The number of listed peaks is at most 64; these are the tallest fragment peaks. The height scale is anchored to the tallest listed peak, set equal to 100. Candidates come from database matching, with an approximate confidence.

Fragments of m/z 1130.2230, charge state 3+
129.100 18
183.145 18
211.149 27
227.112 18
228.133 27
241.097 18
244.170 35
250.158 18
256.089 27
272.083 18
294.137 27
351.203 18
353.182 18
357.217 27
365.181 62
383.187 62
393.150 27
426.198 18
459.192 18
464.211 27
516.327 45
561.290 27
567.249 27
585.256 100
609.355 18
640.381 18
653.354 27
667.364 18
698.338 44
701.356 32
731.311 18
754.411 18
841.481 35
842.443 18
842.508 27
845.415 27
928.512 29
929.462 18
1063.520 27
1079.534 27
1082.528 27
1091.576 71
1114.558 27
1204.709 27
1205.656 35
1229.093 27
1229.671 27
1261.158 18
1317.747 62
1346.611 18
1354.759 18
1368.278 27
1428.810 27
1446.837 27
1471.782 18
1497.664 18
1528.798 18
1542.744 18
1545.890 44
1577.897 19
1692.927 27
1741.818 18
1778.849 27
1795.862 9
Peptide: (pyro)-QISASDLFSSAAFGGKDLM(ox)FSDATTELIELPK (high, 90%)
Elemental formula: C151H234N34O52S
Theoretical neutral mass: 3387.6432 Da
Precursor error: +1.2 ppm
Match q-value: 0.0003
Neutral mass: 3387.647 Da
Order not shown by the fragments: Q1-A4, S5-D6, S10-A12, F13-L18, M19-S21, D22-L30, P31-K32
Peak annotations:
y2: 244.170
y11: 1229.671
y20^2+: 1114.558
y23^2+: 1229.093
b4: 383.187
b6: 585.256
b7: 698.338
b8: 845.415
b18: 1778.849
b4-18: 365.181
b6-18: 567.249
internal-KDL: 357.217

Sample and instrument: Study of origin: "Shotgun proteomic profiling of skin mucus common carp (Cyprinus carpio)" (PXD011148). The biological material was derived from Cyprinus carpio. Recorded for this sample: material: skin mucus; treatment: Ichthyophthirius multifiliis exposure by cohabitation; time: 1 day post-exposure; group: exposed 1 day. Cleaved with trypsin. Acquisition instrument: TripleTOF 5600.